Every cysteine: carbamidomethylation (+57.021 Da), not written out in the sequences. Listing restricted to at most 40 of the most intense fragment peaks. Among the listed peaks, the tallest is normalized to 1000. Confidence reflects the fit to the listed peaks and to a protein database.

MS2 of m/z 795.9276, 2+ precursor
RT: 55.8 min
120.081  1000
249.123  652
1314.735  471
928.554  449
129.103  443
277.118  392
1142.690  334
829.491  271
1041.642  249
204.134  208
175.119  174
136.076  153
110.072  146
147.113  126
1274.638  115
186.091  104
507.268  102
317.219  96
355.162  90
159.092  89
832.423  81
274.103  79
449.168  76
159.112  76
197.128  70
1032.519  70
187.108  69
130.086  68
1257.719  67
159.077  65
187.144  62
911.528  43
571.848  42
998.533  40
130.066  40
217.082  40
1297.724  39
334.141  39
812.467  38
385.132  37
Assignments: none made
Hits: no confident match
Neutral mass: 1589.841 Da

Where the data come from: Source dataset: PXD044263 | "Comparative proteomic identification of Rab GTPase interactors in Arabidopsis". The origin of the sample is Arabidopsis thaliana. Liquid-grown seedling roots treated with NAA; DTSSP crosslinking, microsome solubilisation in CHAPS, anti-GFP magnetic bead co-IP; short SDS-PAGE, in-gel trypsin digestion; C18 nanoLC 60 min gradient, Q Exactive HF, top-12 HCD. Sample details: strain: Col-0; material: roots; treatment: naphthyl acetic acid; dose: 5 µM; time: 3 days after treatment (17 days growth); medium: 0.3x Murashige and Skoog, 1% sucrose, liquid; extract: anti-GFP co-immunoprecipitation of crosslinked microsomes. Proteins were subjected to digestion with trypsin.